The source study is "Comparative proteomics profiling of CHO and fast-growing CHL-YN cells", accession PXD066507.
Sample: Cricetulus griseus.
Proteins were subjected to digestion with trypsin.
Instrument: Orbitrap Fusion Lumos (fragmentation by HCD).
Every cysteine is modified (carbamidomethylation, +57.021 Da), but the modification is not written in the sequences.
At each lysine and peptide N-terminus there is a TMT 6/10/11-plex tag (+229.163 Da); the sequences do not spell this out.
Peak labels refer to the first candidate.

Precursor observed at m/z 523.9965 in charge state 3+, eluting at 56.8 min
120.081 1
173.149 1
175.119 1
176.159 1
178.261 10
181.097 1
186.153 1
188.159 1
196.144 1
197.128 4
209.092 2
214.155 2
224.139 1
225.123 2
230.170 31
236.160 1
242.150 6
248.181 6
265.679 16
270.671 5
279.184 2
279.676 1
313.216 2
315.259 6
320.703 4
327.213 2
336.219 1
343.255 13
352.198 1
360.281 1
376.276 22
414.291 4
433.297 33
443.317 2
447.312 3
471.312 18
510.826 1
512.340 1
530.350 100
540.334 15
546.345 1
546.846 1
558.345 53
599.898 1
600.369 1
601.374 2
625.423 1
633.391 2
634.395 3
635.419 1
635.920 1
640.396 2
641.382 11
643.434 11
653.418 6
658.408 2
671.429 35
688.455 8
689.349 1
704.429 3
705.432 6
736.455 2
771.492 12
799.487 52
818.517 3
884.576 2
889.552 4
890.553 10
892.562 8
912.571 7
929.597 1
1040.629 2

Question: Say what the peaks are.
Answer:
| m/z | ion |
|---|---|
| 530.350 | y3 |
| 558.345 | b3 |
| 799.487 | b5 |
| 671.429 | b4 |
| 433.297 | y2 |
| 230.170 | whole tag |
| 376.276 | y1 |
| 471.312 | b2 |
| 265.679 | y3++ |
| 540.334 | b3-H2O |
| 343.255 | b1 |
| 771.492 | y5 |
| 643.434 | a4 |
| 641.382 | y4-NH3 |
| 912.571 | b6 |
| 315.259 | a1 |
| 242.150 | internal LQ |
| 653.418 | b4-H2O |
| 884.576 | a6 |
| 658.408 | y4 |
| 214.155 | internal LQ-CO |
| 1040.629 | b7 |
| 640.396 | y4-H2O |
| 443.317 | a2 |
| 512.340 | y3-H2O |

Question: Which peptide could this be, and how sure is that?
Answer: LQSLQLQPGK (high)

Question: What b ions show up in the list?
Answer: b1, b2, b3, b4, b5, b6 and b7.

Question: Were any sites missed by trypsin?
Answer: No.

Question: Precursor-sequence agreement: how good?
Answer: With a calculated m/z of 523.9958, the error comes to +1.3 ppm.

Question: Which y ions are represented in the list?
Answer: y1, y2, y3, y4 and y5.